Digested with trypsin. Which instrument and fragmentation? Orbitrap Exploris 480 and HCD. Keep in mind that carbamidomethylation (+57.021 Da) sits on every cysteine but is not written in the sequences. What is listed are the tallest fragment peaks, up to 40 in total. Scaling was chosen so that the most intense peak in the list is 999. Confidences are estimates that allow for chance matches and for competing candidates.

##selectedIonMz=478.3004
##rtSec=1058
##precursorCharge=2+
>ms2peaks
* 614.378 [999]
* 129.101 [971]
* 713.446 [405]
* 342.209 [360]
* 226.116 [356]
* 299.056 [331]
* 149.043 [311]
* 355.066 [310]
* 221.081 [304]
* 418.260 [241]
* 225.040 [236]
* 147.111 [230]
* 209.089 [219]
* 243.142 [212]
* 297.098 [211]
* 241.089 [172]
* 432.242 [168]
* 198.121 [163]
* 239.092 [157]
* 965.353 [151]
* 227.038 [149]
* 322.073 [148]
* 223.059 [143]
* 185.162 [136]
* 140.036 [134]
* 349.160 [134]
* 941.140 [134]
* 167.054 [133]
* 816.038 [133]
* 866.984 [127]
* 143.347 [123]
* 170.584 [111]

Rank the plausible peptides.
NKVPVTGLK
Confidence in the match: high, 99%
Next best: n/a

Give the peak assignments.
y1-18	129.10
y1	147.11
b2-17	226.12
b2	243.14
b3	342.21
y4	418.26
y6	614.38
y7	713.45

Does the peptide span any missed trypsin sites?
Yes: after K2 (1 in all).

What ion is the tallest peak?
It is y6 at m/z 614.378: the last 6 residues (PVTGLK), charge 1+.